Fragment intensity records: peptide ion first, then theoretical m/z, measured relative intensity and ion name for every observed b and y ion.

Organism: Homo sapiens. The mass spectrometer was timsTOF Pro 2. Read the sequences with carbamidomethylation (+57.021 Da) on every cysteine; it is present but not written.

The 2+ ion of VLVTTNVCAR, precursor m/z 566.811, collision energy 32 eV
406.187: 41.1% (y3)
505.255: 30.4% (y4)
619.298: 22.8% (y5)
720.346: 100.0% (y6)
821.393: 71.5% (y7)
920.462: 41.1% (y8)

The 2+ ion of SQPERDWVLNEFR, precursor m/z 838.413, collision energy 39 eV
216.098: 13.2% (b2)
322.187: 100.0% (y2)
451.230: 13.2% (y3)
598.294: 27.6% (b5)
678.357: 44.7% (y5)
713.321: 38.2% (b6)
777.425: 50.0% (y6)
963.505: 14.5% (y7)
998.469: 17.1% (b8)
1078.532: 13.2% (y8)
1234.633: 30.3% (y9)
1354.639: 13.2% (b11)
1460.728: 31.6% (y11)

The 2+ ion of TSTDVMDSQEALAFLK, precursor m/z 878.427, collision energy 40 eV
260.197: 8.5% (y2)
290.135: 11.1% (b3)
405.162: 59.0% (b4)
407.265: 47.0% (y3)
478.302: 39.3% (y4)
504.230: 100.0% (b5)
591.386: 8.5% (y5)
635.271: 17.1% (b6)
662.424: 56.4% (y6)
750.297: 89.7% (b7)
791.466: 8.5% (y7)
837.329: 19.7% (b8)
919.525: 31.6% (y8)
1006.557: 54.7% (y9)
1094.431: 23.9% (b10)
1121.584: 100.0% (y10)
1165.468: 19.7% (b11)
1252.624: 70.9% (y11)
1349.589: 8.5% (b13)
1351.693: 8.5% (y12)
1466.720: 18.8% (y13)

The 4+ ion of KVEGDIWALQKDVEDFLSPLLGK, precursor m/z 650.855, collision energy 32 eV
264.181: 72.4% (y5++)
317.218: 41.4% (y3)
357.213: 39.6% (b3)
414.235: 44.8% (b4)
430.302: 48.3% (y4)
527.355: 41.4% (y5)
529.262: 55.2% (b5)
614.387: 44.8% (y6)
642.346: 41.4% (b6)
692.367: 51.7% (b12++)
727.471: 56.9% (y7)
794.933: 96.5% (y14++)
828.425: 53.5% (b7)
863.936: 22.4% (b15++)
899.462: 89.6% (b8)
1012.546: 43.1% (b9)
1227.649: 100.0% (b22++)
1460.800: 39.6% (y13)

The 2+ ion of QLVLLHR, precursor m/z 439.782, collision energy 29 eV
242.150: 47.1% (b2)
312.178: 47.1% (y2)
425.262: 100.0% (y3)
538.346: 19.6% (y4)
637.414: 92.1% (y5)
750.498: 60.8% (y6)

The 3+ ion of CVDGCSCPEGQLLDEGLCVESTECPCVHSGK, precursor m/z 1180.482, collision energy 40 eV
291.166: 95.4% (y3)
375.133: 54.5% (b3)
592.185: 22.7% (b5)
679.217: 100.0% (b6)
695.790: 22.7% (y12++)
745.324: 47.7% (y13++)
825.339: 56.8% (y14++)
839.248: 61.3% (b7)
974.914: 52.3% (y17++)
1032.427: 36.4% (y18++)
1065.343: 81.8% (b9)
1145.511: 47.7% (y20++)
1351.099: 79.5% (y24++)
1363.508: 56.8% (b12)
1476.592: 68.2% (b13)

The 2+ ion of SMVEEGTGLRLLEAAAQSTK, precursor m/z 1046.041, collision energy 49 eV
248.160: 100.0% (y2)
534.288: 20.8% (y5)
605.325: 43.4% (y6)
676.362: 58.5% (y7)
1286.677: 18.9% (b12)
1415.720: 47.2% (b13)

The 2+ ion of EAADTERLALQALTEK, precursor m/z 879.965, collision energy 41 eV
377.203: 23.1% (y3)
490.287: 100.0% (y4)
561.324: 23.1% (y5)
617.241: 25.0% (b6)
689.383: 90.4% (y6)
773.342: 42.3% (b7)
873.504: 73.1% (y8)
957.464: 57.7% (b9)
1070.548: 82.7% (b10)
1198.606: 46.1% (b11)
1269.643: 75.0% (b12)
1382.727: 48.1% (b13)

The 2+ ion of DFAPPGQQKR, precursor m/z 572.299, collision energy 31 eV
263.103: 72.9% (b2)
334.140: 52.3% (b3)
431.193: 19.6% (b4)
431.272: 9.3% (y3)
559.331: 10.3% (y4)
616.353: 64.5% (y5)
713.405: 100.0% (y6)
810.458: 88.8% (y7)
881.495: 32.7% (y8)

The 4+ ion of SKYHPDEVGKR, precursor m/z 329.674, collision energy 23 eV
360.235: 96.9% (y3)
379.198: 41.5% (b3)
459.304: 100.0% (y4)
469.246: 40.0% (y8++)
588.346: 38.5% (y5)
703.373: 15.4% (y6)
800.426: 16.9% (y7)

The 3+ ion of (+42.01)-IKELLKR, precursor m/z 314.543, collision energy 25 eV
303.214: 26.0% (y2)
413.239: 22.2% (b3)
416.298: 27.8% (y3)
529.382: 100.0% (y4)
658.425: 44.8% (y5)

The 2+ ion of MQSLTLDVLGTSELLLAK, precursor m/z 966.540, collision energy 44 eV
444.318: 25.0% (y4)
557.402: 25.0% (y5)
561.270: 67.5% (b5)
874.524: 25.0% (y8)
931.546: 100.0% (y9)
1143.698: 25.0% (y11)
1258.725: 65.0% (y12)

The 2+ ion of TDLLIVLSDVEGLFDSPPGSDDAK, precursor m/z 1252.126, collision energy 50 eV
330.166: 18.9% (b3)
333.177: 29.2% (y3)
443.250: 100.0% (b4)
448.204: 56.6% (y4)
556.334: 67.9% (b5)
592.257: 11.3% (y6)
655.403: 66.0% (b6)
689.310: 23.6% (y7)
768.487: 26.4% (b7)
786.363: 77.3% (y8)
855.519: 23.6% (b8)
873.395: 44.3% (y9)
988.422: 24.5% (y10)
1069.614: 35.8% (b10)
1135.490: 45.3% (y11)
1198.656: 43.4% (b11)
1248.574: 10.4% (y12)
1255.678: 21.7% (b12)
1305.596: 22.6% (y13)
1368.762: 19.8% (b13)
1434.638: 10.4% (y14)
1533.707: 31.1% (y15)